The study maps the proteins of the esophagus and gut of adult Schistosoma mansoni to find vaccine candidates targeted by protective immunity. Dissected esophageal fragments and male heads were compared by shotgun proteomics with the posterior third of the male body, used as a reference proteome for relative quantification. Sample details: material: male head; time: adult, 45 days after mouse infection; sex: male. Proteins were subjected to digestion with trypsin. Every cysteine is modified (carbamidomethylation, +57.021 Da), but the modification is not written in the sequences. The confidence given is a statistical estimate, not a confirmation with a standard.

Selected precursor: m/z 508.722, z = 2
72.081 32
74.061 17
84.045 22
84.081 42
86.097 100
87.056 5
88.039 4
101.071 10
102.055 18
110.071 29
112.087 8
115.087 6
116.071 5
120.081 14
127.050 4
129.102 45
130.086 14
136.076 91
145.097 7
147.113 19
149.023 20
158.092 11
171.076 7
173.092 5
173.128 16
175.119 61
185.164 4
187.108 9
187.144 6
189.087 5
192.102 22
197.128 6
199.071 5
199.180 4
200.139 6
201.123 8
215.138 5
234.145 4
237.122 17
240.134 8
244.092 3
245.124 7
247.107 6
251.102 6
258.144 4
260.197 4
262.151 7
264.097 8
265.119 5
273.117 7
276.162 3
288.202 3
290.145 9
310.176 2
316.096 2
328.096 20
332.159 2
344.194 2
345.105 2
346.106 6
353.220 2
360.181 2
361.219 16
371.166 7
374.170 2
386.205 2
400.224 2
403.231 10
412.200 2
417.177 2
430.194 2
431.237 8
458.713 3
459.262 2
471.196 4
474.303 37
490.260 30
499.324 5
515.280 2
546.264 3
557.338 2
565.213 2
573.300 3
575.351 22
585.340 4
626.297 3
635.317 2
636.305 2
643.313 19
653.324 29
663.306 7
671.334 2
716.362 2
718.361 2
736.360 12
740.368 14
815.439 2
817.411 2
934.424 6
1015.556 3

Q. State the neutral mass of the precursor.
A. The expression (m/z − 1.00728) × 2 evaluates to 1015.429 Da.

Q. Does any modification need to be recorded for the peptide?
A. Reportable modification: yes; oxidation on M3.

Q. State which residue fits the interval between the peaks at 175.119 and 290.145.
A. The observed gap, 115.026, agrees with the residue mass of aspartate (D), 115.027.

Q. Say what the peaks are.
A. {"175.119": "y1", "290.145": "y2", "403.231": "y3", "490.260": "y4", "653.324": "y5", "158.092": "y1-NH3", "273.117": "y2-NH3", "386.205": "y3-NH3", "237.122": "y4-NH3++", "635.317": "y5-H2O", "736.360": "y6-CH4SO", "199.071": "b2-H2O", "346.106": "b3-H2O", "102.055": "a1", "189.087": "a2", "84.045": "Imm-E-H2O", "86.097": "Imm-L/I", "88.039": "Imm-D", "112.087": "Imm-R-NH3", "136.076": "Imm-Y"}

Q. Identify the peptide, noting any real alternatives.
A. ESM(ox)YSLDR (confidence 99%)

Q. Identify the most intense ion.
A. m/z 86.097, ion Imm-L/I, the immonium ion of leucine or isoleucine.